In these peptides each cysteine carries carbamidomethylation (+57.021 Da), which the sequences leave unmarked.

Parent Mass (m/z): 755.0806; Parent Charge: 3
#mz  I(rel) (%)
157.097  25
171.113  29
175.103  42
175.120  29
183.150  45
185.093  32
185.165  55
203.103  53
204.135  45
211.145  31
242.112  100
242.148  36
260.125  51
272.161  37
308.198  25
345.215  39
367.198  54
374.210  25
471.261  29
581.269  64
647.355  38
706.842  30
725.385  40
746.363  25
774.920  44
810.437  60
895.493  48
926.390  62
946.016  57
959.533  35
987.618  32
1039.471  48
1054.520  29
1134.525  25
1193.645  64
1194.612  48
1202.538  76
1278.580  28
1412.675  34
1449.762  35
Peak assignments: internal GI 171.113, b2-H2O 185.093, b2 203.103, y2 204.135, b3-H2O 242.112, internal GLA 242.148, b3 260.125, internal TGI 272.161, y3 367.198, y9-H2O^2 471.261, y14^2 725.385, y15^2 774.920, y16^2 810.437, y18^2 895.493, y19^2 946.016, y9 959.533, y11 1193.645, y14 1449.762
Possible peptides:
1) TTGITGLAVAANPHHTLGALYGK - 0.99
PTMs: none
Formula: C101H163N29O30
Calculated mass: 2262.2121 Da
Share of listed intensity explained: 50%
Bond coverage: 11 of 22
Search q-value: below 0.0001
From protein: NADH dehydrogenase 1 alpha subcomplex subunit 5 (100101189, Q1G0N4)
Position in protein: 7-29
Organism: Bombyx mori
Observed mass: 2262.220 Da
Order not fixed by the main ion series: G6-L7, A10-N12, P13-H14, H15-L20, G22-K23

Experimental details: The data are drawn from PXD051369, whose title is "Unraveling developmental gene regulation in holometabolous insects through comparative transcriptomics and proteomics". organism=Bombyx mori. Sample details: material: whole animal; time: pupa, day 3 post-pupation; stage: pupa. The protease here was trypsin. Fragmentation by HCD; spectra measured on Orbitrap Exploris 480.